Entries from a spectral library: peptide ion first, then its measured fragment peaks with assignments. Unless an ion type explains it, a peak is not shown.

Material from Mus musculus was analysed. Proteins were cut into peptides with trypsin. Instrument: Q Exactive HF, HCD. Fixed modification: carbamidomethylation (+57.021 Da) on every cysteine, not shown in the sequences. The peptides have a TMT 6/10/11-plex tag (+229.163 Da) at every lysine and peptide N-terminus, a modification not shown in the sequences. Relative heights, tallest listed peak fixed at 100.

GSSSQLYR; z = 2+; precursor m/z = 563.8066
840.421 3.6 [y_7]
789.431 19.3 [b_6]
761.436 14.9 [a_6]
753.389 6.3 [y_6]
676.347 89.0 [b_5]
666.358 4.5 [y_5]
658.337 11.4 [b_5-H2O]
648.352 40.0 [y_5-H2O]
579.326 2.0 [y_4]
548.288 39.1 [b_4]
530.277 15.7 [b_4-H2O]
520.293 10.4 [a_4]
461.256 21.8 [b_3]
451.267 7.5 [y_3]
443.246 5.9 [b_3-H2O]
434.240 7.4 [y_3-NH3]
433.261 5.9 [a_3]
374.224 11.7 [b_2]
346.228 6.6 [a_2]
338.182 11.4 [y_2]
329.182 4.6 [internal SQL]
321.156 26.8 [y_2-NH3]
303.130 3.8 [internal SSQ]
287.192 10.5 [b_1]
285.119 3.3 [internal SSQ-H2O]
277.155 3.6 [internal LY]
259.197 3.6 [a_1]
249.160 8.0 [internal LY-CO]
230.170 50.4 [intact tag]
216.098 10.6 [internal SQ]
198.087 6.3 [internal SQ-H2O]
175.119 100.0 [y_1]
158.093 39.9 [y_1-NH3]
157.109 4.8 [y_1-H2O]
136.076 83.9 [imm(Y)]
Confidence in the match: near certain